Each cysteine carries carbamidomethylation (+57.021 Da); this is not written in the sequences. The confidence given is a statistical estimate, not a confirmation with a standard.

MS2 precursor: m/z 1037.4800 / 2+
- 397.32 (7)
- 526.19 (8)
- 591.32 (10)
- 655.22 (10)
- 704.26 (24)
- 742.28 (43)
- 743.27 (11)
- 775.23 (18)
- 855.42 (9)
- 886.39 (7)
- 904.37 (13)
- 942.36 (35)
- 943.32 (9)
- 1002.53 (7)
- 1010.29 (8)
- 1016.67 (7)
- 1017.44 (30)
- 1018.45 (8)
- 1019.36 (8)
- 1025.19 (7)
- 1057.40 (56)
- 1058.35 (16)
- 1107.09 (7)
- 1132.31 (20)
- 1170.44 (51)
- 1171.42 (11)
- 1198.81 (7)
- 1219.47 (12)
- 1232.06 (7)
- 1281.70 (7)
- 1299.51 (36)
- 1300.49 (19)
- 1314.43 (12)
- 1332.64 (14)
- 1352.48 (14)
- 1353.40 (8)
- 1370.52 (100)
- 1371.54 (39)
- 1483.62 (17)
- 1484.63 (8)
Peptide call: AAFDDAIAELDSLSEESYK (prob. 0.99)
Modified residues: none
Monoisotopic mass: 2072.9426 Da
Error: +1.4 ppm
Intensity explained: 91%
Backbone bonds with an ion: 11 of 18
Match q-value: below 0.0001
Stretches of unproven order: A1-A6, S17-K19
Identified fragments: {"y12": 1370.52, "y9": 1057.40, "y10": 1170.44, "y6": 742.28, "y12 isotope": 1371.54, "y11": 1299.51, "y8": 942.36, "b10": 1017.44, "b7": 704.26, "b11": 1132.31, "y11 isotope": 1300.49, "b8": 775.23, "y13": 1483.62, "y9 isotope": 1058.35, "y12-H2O": 1352.48, "b13": 1332.64, "b9": 904.37, "b12": 1219.47, "y6 isotope": 743.27, "y10 isotope": 1171.42, "b6": 591.32, "y5": 655.22, "y7": 855.42, "y8 isotope": 943.32, "y13 isotope": 1484.63, "y12-H2O isotope": 1353.40, "b10 isotope": 1018.45, "y4": 526.19, "b9-H2O": 886.39, "y11-H2O": 1281.70, "y3": 397.32}

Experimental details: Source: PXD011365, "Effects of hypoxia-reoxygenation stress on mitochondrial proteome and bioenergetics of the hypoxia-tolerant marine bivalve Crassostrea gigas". Source organism: Magallana gigas. Sample details: material: gill mitochondria; extract: phosphoprotein-enriched mitochondrial proteins. Peptides were generated by digestion with trypsin. Fragment m/z values are accurate only to about 0.5.